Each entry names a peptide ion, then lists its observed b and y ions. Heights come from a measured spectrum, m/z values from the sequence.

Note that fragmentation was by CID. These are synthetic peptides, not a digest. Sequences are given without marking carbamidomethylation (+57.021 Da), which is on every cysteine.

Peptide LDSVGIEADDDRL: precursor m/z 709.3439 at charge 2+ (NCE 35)
229.118 4 b2
288.203 6 y2
316.150 6 b3
403.230 18 y3
415.219 4 b4
472.240 7 b5
473.727 1 y8^2
502.238 2 y9^2
518.257 18 y4
551.772 5 y10^2
585.324 20 b6
595.288 24 y11^2
633.284 25 y5
643.797 45 b12^2
652.802 6 y12^2
704.321 2 y6
785.404 6 b8
833.364 100 y7
900.431 6 b9
946.448 19 y8
1003.469 81 y9
1015.458 6 b10
1102.537 9 y10
1130.485 2 b11
1189.570 6 y11
1286.586 2 b12
1304.596 1 y12

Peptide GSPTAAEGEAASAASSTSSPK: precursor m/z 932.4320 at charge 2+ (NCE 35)
331.198 5 y3
414.198 5 b5
418.230 5 y4
485.235 3 b6
497.246 3 y11^2
519.277 8 y5
597.286 6 y13^2
606.309 23 y6
614.278 11 b7
671.299 5 b8
690.318 2 y15^2
693.341 45 y7
725.836 3 y16^2
761.355 3 y17^2
764.378 51 y8
800.342 22 b9
811.879 18 y18^2
835.416 42 y9
860.405 100 y19^2
871.379 23 b10
903.921 6 y20^2
922.448 42 y10
942.416 14 b11
993.485 60 y11
1029.448 18 b12
1064.522 55 y12
1100.485 22 b13
1171.523 22 b14
1193.564 9 y13
1250.586 55 y14
1258.555 11 b15
1345.587 3 b16
1379.629 28 y15
1446.634 2 b17
1450.666 15 y16
1521.703 3 y17
1533.666 6 b18
1620.698 9 b19
1622.750 3 y18

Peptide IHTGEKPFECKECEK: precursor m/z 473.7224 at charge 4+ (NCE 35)
251.150 22 b2
347.165 1 y5^2
352.198 2 b3
409.511 35 y9^3
427.181 28 y6^2
436.186 4 y3
452.209 2 y10^3
455.743 6 b8^2
514.231 12 y12^3
520.264 13 b9^2
538.262 5 b5
539.578 3 b13^3
547.913 100 y13^3
565.229 10 y4
582.592 13 b14^3
593.599 28 y14^3
600.279 2 b10^2
613.763 42 y9^2
666.357 3 b6
677.810 2 y10^2
770.842 2 y12^2

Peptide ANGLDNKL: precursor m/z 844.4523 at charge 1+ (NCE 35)
243.109 6 b3
260.197 4 y2
356.193 8 b4
374.240 51 y3
471.220 31 b5
489.267 25 y4
585.263 30 b6
602.351 10 y5
659.372 61 y6
713.358 100 b7
773.415 8 y7

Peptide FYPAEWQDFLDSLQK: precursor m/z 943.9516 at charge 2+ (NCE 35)
311.139 1 b2
475.287 8 y4
479.229 1 b4
590.314 5 y5
608.271 4 b5
703.398 3 y6
704.841 2 y11^2
788.886 100 y13^2
794.351 5 b6
850.467 9 y7
870.417 3 y14^2
922.409 7 b7
965.494 7 y8
1037.436 4 b8
1093.552 7 y9
1184.505 1 b9
1279.632 10 y10
1297.589 3 b10
1408.674 5 y11
1412.616 4 b11
1576.764 5 y13

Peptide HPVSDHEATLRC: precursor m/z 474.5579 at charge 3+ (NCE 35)
179.048 3 y1
235.119 11 b2
275.144 1 y4^2
335.150 8 y2
337.156 29 b6^2
375.184 2 y6^2
401.678 36 b7^2
421.219 5 b4
437.196 20 b8^2
443.714 17 y7^2
448.234 8 y3
487.720 2 b9^2
536.246 17 b5
544.743 9 y9^2
549.281 28 y4
594.277 12 y10^2
620.318 53 y5
622.313 8 b11^2
642.804 100 y11^2
673.305 8 b6
749.361 21 y6
886.420 2 y7
1088.479 2 y9

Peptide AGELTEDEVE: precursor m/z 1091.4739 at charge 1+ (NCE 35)
601.283 5 b6
620.241 2 y5
716.310 9 b7
721.289 4 y6
834.373 2 y7
845.352 21 b8
944.421 100 b9

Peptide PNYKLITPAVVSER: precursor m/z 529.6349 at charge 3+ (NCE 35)
175.119 4 y1
212.103 4 b2
245.635 3 y4^2
295.169 14 y5^2
304.162 3 y2
365.218 4 b6^2
375.166 3 b3
379.214 100 y7^2
391.194 29 y3
415.742 13 b7^2
429.738 25 y8^2
464.269 7 b8^2
486.280 8 y9^2
490.262 54 y4
499.787 29 b9^2
503.261 4 b4
542.822 2 y10^2
549.321 20 b10^2
589.330 47 y5
598.856 16 b11^2
606.869 4 y11^2
616.345 3 b5
642.372 5 b12^2
660.367 22 y6
688.401 16 y12^2
706.893 8 b13^2
729.429 13 b6
745.422 12 y13^2
757.420 43 y7
830.477 45 b7
858.468 5 y8
998.567 5 b9
1097.635 2 b10

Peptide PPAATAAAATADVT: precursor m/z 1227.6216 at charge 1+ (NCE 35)
438.235 5 b5
509.272 6 b6
580.309 14 b7
651.346 20 b8
722.383 25 b9
823.431 14 b10
894.468 14 b11
1009.495 100 b12
1108.563 64 b13
1130.569 1 y13

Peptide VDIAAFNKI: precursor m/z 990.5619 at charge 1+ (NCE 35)
328.187 2 b3
374.240 12 y3
399.224 5 b4
470.261 14 b5
521.308 21 y4
592.345 27 y5
617.329 29 b6
663.382 19 y6
731.372 30 b7
776.466 100 y7
859.467 19 b8
891.493 3 y8

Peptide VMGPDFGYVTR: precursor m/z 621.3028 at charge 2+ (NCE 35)
231.116 10 b2
276.167 4 y2
288.138 6 b3
375.235 10 y3
477.738 13 y8^2
500.217 7 b5
506.248 100 y9^2
538.298 5 y4
571.769 29 y10^2
595.320 30 y5
647.286 8 b6
704.307 2 b7
742.388 14 y6
857.415 4 y7
867.371 5 b8
954.468 16 y8
966.439 4 b9
1011.489 77 y9
1067.487 2 b10
1142.530 2 y10

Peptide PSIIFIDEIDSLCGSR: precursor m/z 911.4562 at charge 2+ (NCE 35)
298.176 8 b3
319.172 6 y3
411.260 12 b4
479.203 21 y4
558.329 19 b5
592.287 11 y5
671.413 18 b6
679.319 57 y6
706.330 1 y12^2
762.872 1 y13^2
786.440 20 b7
794.346 55 y7
819.414 2 y14^2
862.930 1 y15^2
915.482 3 b8
1028.566 19 b9
1036.473 35 y9
1143.593 24 b10
1151.500 100 y10
1230.625 6 b11
1264.584 59 y11
1343.709 4 b12
1411.652 70 y12
1503.740 4 b13
1524.736 20 y13
1560.761 1 b14
1637.820 2 y14
1647.793 2 b15

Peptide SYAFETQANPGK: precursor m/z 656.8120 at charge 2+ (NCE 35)
204.134 5 y2
251.103 23 b2
301.187 100 y3
322.140 32 b3
415.230 57 y4
422.712 1 y8^2
469.208 15 b4
486.267 43 y5
496.246 6 y9^2
531.764 30 y10^2
598.251 24 b5
613.296 3 y11^2
614.326 26 y6
699.298 10 b6
715.373 68 y7
827.357 22 b7
844.416 61 y8
898.394 37 b8
991.484 57 y9
1012.437 92 b9
1062.521 54 y10
1109.490 4 b10
1166.511 6 b11